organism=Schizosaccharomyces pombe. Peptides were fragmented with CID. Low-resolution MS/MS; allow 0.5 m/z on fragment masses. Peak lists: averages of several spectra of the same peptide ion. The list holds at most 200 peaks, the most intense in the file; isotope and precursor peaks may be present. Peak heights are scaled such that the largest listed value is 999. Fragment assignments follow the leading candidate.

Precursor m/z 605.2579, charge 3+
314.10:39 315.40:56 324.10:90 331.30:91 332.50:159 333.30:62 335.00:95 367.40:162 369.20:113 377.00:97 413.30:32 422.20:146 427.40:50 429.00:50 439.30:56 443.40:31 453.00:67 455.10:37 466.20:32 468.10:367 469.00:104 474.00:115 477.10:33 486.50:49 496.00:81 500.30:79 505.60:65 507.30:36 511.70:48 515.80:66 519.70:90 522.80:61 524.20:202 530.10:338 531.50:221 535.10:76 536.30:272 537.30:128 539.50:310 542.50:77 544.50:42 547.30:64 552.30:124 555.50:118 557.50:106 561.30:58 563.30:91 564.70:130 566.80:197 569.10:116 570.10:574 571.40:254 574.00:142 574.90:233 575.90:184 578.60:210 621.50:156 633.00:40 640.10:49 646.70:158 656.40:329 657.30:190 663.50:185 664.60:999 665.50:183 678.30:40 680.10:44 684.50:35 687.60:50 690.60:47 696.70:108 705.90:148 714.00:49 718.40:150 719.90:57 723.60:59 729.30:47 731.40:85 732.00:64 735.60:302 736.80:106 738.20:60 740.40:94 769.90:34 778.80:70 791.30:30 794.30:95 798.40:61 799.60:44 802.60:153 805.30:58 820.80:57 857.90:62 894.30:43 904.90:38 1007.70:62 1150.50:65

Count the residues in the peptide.
It has 17 residues.

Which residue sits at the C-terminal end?
Arginine (R)

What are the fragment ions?
  422.20 y3 +SC(cam)R
  536.30 y4 +N
  664.60 y5 +Q
  735.60 y6 +A
  621.50 y12 2+
  486.50 b4
  740.40 b15 2+
  555.50 b5-H2O
  718.40 b6-H2O or y6-NH3
  537.30 y4 isotope
  665.50 y5 isotope

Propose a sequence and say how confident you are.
{"EPC(cam)VSYSAGGAAQNSC(cam)R": "99%"}